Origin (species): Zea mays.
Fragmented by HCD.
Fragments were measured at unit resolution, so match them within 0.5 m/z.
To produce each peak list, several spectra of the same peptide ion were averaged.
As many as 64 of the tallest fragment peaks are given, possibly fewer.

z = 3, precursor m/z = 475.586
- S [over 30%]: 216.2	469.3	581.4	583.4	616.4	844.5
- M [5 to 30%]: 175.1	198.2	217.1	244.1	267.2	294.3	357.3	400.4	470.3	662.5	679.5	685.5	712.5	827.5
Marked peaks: y5 581.4, b3 357.3, b5 583.4, b7 844.5, y2-H2O 216.2, b6-H2O 679.5, b7-NH3 827.5
Best candidate: DLKPENFLYASK
Assignment confidence: strong, 90%
Modified residues: none | Chemical formula: C66H101N15O20 | Calculated mass: 1423.7347 Da | Matched intensity: 53% | Bonds covered: 3 of 11 | Residues whose order the peaks leave open: D1-K3, P4-E5, N6-F7, L8-K12